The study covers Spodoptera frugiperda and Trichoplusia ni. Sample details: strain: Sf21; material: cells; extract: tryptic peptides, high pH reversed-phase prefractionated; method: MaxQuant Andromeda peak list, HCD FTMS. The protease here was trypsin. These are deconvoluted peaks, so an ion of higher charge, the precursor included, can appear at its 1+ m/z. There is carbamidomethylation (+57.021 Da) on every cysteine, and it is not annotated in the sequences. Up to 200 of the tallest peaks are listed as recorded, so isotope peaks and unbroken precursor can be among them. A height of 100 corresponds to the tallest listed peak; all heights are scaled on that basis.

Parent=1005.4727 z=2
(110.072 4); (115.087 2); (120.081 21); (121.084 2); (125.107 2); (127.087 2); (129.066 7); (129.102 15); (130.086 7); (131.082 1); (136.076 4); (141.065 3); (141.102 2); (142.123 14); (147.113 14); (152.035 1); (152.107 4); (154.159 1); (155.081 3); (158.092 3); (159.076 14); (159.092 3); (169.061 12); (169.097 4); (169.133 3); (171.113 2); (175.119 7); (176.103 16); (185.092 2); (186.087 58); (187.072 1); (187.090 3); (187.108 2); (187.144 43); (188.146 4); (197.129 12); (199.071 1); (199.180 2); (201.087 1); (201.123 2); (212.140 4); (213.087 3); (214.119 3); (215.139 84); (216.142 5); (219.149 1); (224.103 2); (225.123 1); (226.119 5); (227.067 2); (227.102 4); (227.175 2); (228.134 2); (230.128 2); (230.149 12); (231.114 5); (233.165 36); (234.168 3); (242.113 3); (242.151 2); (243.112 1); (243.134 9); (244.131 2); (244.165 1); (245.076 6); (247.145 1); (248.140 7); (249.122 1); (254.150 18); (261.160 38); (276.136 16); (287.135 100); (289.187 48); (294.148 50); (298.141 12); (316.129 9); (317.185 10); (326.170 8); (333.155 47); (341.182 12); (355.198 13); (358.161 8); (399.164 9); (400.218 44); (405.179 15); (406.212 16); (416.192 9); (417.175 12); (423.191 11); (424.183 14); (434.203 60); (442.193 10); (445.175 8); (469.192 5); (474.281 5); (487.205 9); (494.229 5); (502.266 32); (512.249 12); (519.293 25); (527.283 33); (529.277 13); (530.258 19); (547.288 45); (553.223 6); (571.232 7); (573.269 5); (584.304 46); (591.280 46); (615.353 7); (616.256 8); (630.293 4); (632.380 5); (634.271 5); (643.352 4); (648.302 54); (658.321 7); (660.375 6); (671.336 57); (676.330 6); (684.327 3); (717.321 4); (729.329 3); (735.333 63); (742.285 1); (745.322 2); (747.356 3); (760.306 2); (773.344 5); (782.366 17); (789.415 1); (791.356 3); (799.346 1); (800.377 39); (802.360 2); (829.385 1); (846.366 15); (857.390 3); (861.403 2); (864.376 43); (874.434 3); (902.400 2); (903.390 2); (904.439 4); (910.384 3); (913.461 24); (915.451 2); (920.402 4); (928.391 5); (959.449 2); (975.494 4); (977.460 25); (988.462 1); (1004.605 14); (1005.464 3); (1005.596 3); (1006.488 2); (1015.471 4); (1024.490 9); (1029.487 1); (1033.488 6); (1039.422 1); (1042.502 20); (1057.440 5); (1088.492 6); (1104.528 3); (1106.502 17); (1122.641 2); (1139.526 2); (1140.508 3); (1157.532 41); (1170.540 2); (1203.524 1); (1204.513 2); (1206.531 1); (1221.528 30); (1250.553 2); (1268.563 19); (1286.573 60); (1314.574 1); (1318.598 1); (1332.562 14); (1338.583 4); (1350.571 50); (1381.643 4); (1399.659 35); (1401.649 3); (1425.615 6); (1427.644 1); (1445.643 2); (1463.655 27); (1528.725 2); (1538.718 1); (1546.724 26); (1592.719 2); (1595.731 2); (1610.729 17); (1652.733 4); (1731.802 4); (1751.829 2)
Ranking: {"ITGQFIEDEIESGPAEM[+15.9949]K": "99%"}
Mods: oxidation on M17 | Precursor error: +0.5 ppm | Cleavages seen: 15 of 17 | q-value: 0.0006 | Stretches of unproven order: I1-T2, G3-Q4
Peak assignments:
ion	m/z
F immonium	120.081
F immonium isotope	121.084
y1-H2O	129.102
y1-NH3	130.086
y1	147.113
a2	187.144
a2 isotope	188.146
b2-H2O	197.129
b2	215.139
b2 isotope	216.142
int(SGP-H2O)	224.103
int(GPA)	226.119
y2-CH4SO	230.149
int(SGP)	242.113
a3	244.165
b3-H2O	254.150
y2-H2O	276.136
int(TGQ)	287.135
y2	294.148
int(PAE)	298.141
int(GQF)	333.155
int(IED)	358.161
b4	400.218
y3-H2O	405.179
y3	423.191
int(TGQF)	434.203
int(PAEM[+15.9949])	445.175
int(IEDE)	487.205
y4	494.229
a5	519.293
y5-CH4SO	527.283
b5-H2O	529.277
b5-NH3	530.258
b5	547.288
y5-H2O	573.269
y6-CH4SO	584.304
y5	591.280
y6-H2O	630.293
a6	632.380
y6	648.302
b6	660.375
y7-CH4SO	671.336
y7-H2O	717.321
y7	735.333
b7	789.415
y8-CH4SO	800.377
y8-H2O	846.366
y8	864.376
b8	904.439
y9-CH4SO	913.461
y9-H2O	959.449
y9	977.460
b9-H2O	1015.471
b9	1033.488
y10-CH4SO	1042.502
y10-H2O	1088.492
y10	1106.502
y11-CH4SO	1157.532
y11-H2O	1203.524
y11-NH3	1204.513
y11	1221.528
y12-CH4SO	1286.573
y12-H2O	1332.562
y12	1350.571
y13-CH4SO	1399.659
b13-H2O	1401.649
y13-H2O	1445.643
y13	1463.655
y14-CH4SO	1546.724
y14-H2O	1592.719
y14	1610.729
y16-CH4SO	1731.802